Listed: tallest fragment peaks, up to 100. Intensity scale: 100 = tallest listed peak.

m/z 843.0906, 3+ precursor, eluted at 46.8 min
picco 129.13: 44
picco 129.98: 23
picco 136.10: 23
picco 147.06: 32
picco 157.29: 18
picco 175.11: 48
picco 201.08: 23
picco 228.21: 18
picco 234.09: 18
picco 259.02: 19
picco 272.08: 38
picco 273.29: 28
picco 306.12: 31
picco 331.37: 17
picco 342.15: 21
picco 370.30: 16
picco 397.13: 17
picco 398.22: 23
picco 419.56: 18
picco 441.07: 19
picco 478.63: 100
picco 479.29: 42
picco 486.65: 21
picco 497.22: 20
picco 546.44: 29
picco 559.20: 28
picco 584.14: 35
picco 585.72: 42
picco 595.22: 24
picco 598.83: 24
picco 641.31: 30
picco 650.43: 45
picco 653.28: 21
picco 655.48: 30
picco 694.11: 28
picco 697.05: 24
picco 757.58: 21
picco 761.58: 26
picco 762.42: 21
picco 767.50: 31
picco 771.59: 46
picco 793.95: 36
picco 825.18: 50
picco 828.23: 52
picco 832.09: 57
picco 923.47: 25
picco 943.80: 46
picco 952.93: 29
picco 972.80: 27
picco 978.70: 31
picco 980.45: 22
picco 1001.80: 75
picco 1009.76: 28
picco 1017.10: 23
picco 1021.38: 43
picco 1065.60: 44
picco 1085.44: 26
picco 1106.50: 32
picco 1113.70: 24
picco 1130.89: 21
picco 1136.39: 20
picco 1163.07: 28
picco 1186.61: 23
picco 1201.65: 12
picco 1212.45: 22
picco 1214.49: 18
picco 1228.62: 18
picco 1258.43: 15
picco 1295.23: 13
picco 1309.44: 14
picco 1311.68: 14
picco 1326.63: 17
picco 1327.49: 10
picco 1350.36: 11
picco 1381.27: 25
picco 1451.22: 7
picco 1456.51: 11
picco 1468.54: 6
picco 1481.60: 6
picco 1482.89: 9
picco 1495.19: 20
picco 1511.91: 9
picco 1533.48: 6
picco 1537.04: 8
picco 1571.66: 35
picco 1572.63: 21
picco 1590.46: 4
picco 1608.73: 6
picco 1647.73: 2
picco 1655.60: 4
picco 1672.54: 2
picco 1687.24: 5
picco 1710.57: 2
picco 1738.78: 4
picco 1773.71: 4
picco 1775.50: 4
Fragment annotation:
m/z 175.11: y1
m/z 585.72: y10^2
m/z 650.43: y11^2
m/z 1511.91: y13
m/z 943.80: y16^2
m/z 1001.80: y17^2
m/z 1065.60: y18^2
m/z 398.22: b3
m/z 641.31: b5
m/z 1113.70: b9
m/z 1228.62: b10
m/z 1456.51: b12
m/z 1571.66: b13
m/z 1672.54: b14
m/z 1021.38: b17^2
m/z 761.58: b19^3
m/z 228.21: y2-H2O
m/z 342.15: y3-NH3
m/z 1655.60: b14-NH3
m/z 370.30: a3
m/z 1085.44: b18^2 or a9
m/z 1572.63: b13+i
What it could be: {"LQRQDEVFPDEVDTPRDQIAR": "99%"}
Matched intensity: 27%
Bonds covered: 13 of 20
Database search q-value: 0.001
Observed mass: 2526.250 Da

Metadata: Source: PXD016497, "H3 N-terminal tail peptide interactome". This one is from Xenopus laevis. Conditions of this sample: material: egg extract; extract: biotinylated H3.3 N-terminal tail peptide pull-down, streptavidin beads. Cleaved with trypsin. Mass spectrometer: Orbitrap Fusion. Fragmentation method: HCD. Fragment tolerance: 0.5 m/z.